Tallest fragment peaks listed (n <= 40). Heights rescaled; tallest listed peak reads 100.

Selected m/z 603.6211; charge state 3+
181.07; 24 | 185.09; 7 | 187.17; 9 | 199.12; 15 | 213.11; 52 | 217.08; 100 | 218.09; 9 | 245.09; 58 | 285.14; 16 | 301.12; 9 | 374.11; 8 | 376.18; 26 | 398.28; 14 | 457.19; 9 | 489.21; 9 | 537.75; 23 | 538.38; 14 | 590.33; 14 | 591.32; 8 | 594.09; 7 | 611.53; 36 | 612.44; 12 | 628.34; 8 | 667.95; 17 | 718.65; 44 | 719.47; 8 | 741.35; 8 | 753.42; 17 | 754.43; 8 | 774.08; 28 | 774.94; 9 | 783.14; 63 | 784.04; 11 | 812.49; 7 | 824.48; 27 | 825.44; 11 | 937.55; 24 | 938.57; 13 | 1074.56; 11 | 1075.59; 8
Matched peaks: 213.11 y2; 376.18 y3; 489.21 y4; 590.33 y5; 753.42 y6; 824.48 y7; 937.55 y8; 1074.56 y9; 537.75 y9 2+; 611.53 y10 2+; 667.95 y11 2+; 718.65 y12 2+; 783.14 y13 2+; 245.09 b2; 374.11 b3; 774.08 y13-H2O 2+; 457.19 b4-H2O; 217.08 a2; 754.43 y6 M+1; 825.44 y7 M+1; 938.57 y8 M+1; 1075.59 y9 M+1
Match: DEETIFHLAYTIYHG (prob. 0.99)
Molecular formula: C84H117N19O26
Theoretical neutral mass: 1807.8417 Da
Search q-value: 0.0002
Neutral mass: 1807.841 Da
Order not shown by the fragments: D1-E2, H14-G15

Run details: A four-species synthetic wetland community (cellulolytic fermenter, sulfate reducer, hydrogenotrophic and acetoclastic methanogens) was grown on cellulose for 7 days, with or without daily sulfate addition, to study cross-feeding and the response to sulfate intrusion. Experimental condition: organism: Ruminiclostridium cellulolyticum + Desulfovibrio vulgaris + Methanospirillum hungatei + Methanosaeta concilii; strain: H10 + Hildenborough + JF-1 + GP6; material: cells (quad-culture cell pellet); medium: modified VM medium with 10 g/L cellulose. Proteins were digested with trypsin. Precursors were fragmented using HCD; instrument: LTQ Orbitrap Elite. Fragment masses are of low resolution, good to about 0.5 m/z.